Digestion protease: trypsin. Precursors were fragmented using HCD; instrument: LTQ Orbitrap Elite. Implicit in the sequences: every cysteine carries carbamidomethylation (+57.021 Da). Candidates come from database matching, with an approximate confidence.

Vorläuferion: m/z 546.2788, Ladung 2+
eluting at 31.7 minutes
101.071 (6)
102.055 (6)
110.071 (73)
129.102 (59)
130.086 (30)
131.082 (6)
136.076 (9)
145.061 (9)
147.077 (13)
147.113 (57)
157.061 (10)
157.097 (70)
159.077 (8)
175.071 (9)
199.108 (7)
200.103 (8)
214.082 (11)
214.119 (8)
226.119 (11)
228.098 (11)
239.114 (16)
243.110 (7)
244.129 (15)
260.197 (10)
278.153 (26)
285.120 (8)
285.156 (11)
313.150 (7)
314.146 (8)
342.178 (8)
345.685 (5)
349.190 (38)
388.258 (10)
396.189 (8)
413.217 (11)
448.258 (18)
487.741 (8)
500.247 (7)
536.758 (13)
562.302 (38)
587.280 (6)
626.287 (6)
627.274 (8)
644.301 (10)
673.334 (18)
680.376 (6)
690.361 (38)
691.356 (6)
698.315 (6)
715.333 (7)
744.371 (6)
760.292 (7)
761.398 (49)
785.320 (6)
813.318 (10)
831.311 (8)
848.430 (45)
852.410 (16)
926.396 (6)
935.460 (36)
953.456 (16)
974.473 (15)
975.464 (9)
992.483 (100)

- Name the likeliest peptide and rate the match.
  VGSSAQNVAMK, 99%

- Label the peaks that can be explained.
  Imm-Q 101.071 | a2 129.102 | y1-NH3 130.086 | int(SA-CO) 131.082 | int(GS) 145.061 | int(SS-CO) 147.077 | y1 147.113 | int(SS-H2O) 157.061 | b2 157.097 | int(SA) 159.077 | int(SS) 175.071 | int(AQ) 200.103 | int(NV) 214.119 | b3-H2O 226.119 | int(QN) 243.110 | b3 244.129 | y2 278.153 | int(NVA) 285.156 | b4-H2O 313.150 | int(AQN) 314.146 | int(QNV) 342.178 | y6++ 345.685 | y3 349.190 | int(AQNV) 413.217 | y4 448.258 | y10-H2O++ 487.741 | y5 562.302 | b7-H2O 626.287 | b7-NH3 627.274 | b7 644.301 | y6-NH3 673.334 | y6 690.361 | y7-NH3 744.371 | y7 761.398 | y8 848.430 | y9 935.460 | y10-H2O 974.473 | y10-NH3 975.464 | y10 992.483